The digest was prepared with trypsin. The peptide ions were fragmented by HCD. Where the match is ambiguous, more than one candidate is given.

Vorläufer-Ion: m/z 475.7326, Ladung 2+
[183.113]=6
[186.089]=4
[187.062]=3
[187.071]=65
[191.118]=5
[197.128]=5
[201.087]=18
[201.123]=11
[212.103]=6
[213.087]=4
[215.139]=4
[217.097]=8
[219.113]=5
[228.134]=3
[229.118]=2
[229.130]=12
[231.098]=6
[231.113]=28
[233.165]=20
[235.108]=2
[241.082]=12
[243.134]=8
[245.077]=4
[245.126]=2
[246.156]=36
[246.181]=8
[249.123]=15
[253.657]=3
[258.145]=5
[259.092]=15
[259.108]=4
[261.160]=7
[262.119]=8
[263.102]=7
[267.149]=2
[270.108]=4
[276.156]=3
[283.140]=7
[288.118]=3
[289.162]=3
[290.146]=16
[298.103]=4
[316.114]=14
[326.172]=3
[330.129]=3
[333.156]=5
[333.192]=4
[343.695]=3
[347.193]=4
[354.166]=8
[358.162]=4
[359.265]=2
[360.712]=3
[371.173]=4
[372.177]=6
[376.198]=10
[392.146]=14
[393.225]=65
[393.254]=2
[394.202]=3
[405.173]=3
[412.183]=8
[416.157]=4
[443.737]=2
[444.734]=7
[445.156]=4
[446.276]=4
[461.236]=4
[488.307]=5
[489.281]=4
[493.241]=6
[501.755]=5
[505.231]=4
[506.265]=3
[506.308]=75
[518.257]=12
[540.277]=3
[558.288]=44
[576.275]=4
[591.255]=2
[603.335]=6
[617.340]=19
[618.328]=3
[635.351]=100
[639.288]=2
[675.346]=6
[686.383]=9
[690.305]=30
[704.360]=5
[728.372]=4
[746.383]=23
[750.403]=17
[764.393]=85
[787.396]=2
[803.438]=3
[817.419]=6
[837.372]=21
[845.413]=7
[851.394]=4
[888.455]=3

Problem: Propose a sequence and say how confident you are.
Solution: DAEELFAR - 99%

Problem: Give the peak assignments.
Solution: 187.071 [b2] | 191.118 [internal-FA-CO] | 201.087 [internal-AE] | 215.139 [internal-EL-CO] | 219.113 [internal-FA] | 229.130 [y2-NH3] | 231.098 [internal-EE-CO] | 233.165 [internal-LF-CO] | 241.082 [internal-EE-H2O] | 243.134 [internal-EL] | 246.156 [y2] | 253.657 [y4^2] | 259.092 [internal-EE] | 261.160 [internal-LF] | 288.118 [a3] | 298.103 [b3-H2O] | 316.114 [b3] | 330.129 [internal-AEE] | 354.166 [internal-EEL-H2O] | 372.177 [internal-EEL] | 376.198 [y3-NH3] | 393.225 [y3] | 445.156 [b4] | 489.281 [y4-NH3] | 506.308 [y4] | 617.340 [y5-H2O] | 618.328 [y5-NH3] | 635.351 [y5] | 746.383 [y6-H2O] | 764.393 [y6] | 817.419 [y7-H2O]
Likely also present: EFFNAMKPNAEK [z=3] - 276.156 [y2] | 347.193 [y3] | 461.236 [y4] | 558.288 [y5] | 686.383 [y6] | 888.455 [y8]